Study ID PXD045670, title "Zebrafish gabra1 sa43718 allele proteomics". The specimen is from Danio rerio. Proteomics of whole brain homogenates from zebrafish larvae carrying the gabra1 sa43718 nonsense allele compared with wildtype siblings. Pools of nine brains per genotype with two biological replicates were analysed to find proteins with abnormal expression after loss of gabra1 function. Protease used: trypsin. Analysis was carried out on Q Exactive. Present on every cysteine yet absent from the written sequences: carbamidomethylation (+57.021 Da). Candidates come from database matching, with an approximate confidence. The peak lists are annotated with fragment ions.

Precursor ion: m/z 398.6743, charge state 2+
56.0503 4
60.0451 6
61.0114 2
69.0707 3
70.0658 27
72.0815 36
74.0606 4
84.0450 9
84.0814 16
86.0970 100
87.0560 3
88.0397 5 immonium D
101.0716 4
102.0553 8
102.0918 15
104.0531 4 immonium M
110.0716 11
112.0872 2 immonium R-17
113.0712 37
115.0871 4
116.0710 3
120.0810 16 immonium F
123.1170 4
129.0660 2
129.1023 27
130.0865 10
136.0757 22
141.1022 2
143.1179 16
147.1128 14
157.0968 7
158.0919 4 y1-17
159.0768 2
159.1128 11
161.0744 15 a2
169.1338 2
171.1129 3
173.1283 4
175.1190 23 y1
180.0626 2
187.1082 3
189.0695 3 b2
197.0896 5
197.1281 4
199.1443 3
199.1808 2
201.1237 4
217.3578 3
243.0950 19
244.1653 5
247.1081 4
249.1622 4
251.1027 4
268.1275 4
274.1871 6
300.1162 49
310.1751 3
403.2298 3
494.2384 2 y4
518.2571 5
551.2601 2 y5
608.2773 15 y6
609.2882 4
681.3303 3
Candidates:
- GMGGGFDR 0.90
Error: +0.8 ppm
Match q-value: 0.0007
Taxon: Danio rerio
Observed mass: 795.334 Da